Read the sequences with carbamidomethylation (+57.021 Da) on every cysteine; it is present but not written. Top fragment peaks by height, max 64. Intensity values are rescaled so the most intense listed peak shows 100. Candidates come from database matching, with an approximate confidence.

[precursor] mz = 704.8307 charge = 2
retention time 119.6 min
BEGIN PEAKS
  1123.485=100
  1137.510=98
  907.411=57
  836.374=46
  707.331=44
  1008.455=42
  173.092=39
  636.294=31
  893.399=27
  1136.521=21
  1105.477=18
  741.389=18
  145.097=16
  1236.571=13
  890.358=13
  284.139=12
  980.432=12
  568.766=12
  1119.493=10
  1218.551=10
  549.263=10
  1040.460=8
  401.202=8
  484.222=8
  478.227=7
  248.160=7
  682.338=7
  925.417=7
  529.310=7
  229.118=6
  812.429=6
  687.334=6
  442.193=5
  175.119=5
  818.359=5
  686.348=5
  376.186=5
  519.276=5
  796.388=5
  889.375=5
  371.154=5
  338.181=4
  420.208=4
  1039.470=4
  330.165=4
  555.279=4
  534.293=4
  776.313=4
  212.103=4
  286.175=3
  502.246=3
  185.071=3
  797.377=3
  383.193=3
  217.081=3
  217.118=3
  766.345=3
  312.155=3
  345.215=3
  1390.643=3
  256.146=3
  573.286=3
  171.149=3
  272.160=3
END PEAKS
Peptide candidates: {"TAIDTAEASASTDR": "70%", "TALDTAEASASTDR": "25%"}
Peak identities, taking the likeliest candidate: 175.12: y(1) | 478.23: y(4) | 549.26: y(5) | 636.29: y(6) | 707.33: y(7) | 836.37: y(8) | 907.41: y(9) | 1008.46: y(10) | 1123.49: y(11) | 1236.57: y(12) | 173.09: b(2) | 286.18: b(3) | 401.20: b(4) | 502.25: b(5) | 573.29: b(6) | 818.36: y(8)-H2O | 1105.48: y(11)-H2O | 1218.55: y(12)-H2O | 383.19: b(4)-H2O | 555.28: b(6)-H2O | 145.10: a(2) | 217.08: int(DT) | 229.12: int(ID) | 312.16: int(IDT-H2O) | 330.17: int(IDT)

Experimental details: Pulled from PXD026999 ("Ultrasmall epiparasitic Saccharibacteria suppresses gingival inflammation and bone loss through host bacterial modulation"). The biological source of the sample is Schaalia odontolytica. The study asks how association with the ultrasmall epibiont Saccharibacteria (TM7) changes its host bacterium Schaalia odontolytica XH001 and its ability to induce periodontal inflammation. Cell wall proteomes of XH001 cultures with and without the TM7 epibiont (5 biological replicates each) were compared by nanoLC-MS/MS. Conditions of this sample: material: cell wall; medium: brain heart infusion (BHI) broth; time: 24 h growth; extract: mutanolysin-released cell wall proteins. The protease used was trypsin. Analysis was carried out on Orbitrap Fusion.